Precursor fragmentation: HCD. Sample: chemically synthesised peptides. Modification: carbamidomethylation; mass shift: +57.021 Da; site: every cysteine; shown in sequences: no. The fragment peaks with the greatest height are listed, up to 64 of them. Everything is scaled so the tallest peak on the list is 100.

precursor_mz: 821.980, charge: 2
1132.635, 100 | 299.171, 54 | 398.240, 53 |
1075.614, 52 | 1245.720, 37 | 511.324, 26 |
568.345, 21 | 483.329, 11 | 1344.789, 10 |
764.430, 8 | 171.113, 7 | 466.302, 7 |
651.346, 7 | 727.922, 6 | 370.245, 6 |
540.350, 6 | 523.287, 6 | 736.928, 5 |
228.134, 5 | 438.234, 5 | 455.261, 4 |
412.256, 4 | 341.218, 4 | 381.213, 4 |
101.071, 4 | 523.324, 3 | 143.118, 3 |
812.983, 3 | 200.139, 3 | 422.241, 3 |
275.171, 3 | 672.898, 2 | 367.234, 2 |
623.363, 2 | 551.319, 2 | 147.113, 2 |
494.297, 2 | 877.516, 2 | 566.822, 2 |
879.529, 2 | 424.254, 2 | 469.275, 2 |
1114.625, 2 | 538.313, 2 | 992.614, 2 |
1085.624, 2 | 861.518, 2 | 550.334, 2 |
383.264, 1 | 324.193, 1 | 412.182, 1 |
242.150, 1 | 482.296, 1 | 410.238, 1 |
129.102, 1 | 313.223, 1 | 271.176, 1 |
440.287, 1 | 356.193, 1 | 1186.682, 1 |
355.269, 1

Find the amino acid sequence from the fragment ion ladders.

The 2+ precursor at m/z 821.980 corresponds to a neutral mass of 1641.945 Da.

y ions, from the C-terminus, starting at water plus a proton (19.018):
y1 147.113: +128.095 = K
y2 275.171: +128.058 = Q
y3 422.241: +147.070 = F
y4 523.287: +101.046 = T
y5 651.346: +128.059 = Q
y6 764.430: +113.084 = L/I
y7 877.516: +113.086 = L/I
y9 1075.614: +198.098 = tentatively P + T, order unknown
y10 1132.635: +57.021 = G
y11 1245.720: +113.085 = L/I
y12 1344.789: +99.069 = V
Gap from the last y ion to MH+: 298.16 = residues not identified by this step

From the N-terminus, the b series, with one proton (1.007) as its origin:
b2 171.113: +170.106 = tentatively A + V, or G + L/I, order unknown
b3 299.171: +128.058 = Q
b4 398.240: +99.069 = V
b5 511.324: +113.084 = L/I
b6 568.345: +57.021 = G
b? 879.529: +311.184 = residues not identified by this step
b? 992.614: +113.085 = L/I

These steps get as far as {170.106}QVLG{198.098}LLQTFQK, leaving the gaps open. L is written for L/I.

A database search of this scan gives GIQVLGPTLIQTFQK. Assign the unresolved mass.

GI weighs 170.106, for the gap of 170.106.
PT weighs 198.100, for the gap of 198.098.
Whole peptide: calculated 1641.945 Da, measured 1641.945.

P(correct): 99%
Interpreted peaks:
* 147.113 = y1
* 275.171 = y2
* 422.241 = y3
* 523.287 = y4
* 651.346 = y5
* 764.430 = y6
* 877.516 = y7
* 1075.614 = y9
* 538.313 = y9^2
* 1132.635 = y10
* 566.822 = y10^2
* 1245.720 = y11
* 623.363 = y11^2
* 1344.789 = y12
* 672.898 = y12^2
* 736.928 = y13^2
* 171.113 = b2
* 299.171 = b3
* 398.240 = b4
* 511.324 = b5
* 568.345 = b6
* 879.529 = b9
* 992.614 = b10
* 129.102 = y1-H2O
* 1114.625 = y10-H2O
* 727.922 = y13-H2O^2
* 381.213 = b4-NH3
* 494.297 = b5-NH3
* 550.334 = b6-H2O
* 551.319 = b6-NH3
* 861.518 = b9-H2O
* 143.118 = a2
* 271.176 = a3
* 370.245 = a4
* 483.329 = a5
* 540.350 = a6
* 200.139 = int. QV-CO
* 228.134 = int. QV
* 242.150 = int. IQ
* 341.218 = int. IQV
* 367.234 = int. VLGP
* 101.071 = imm Q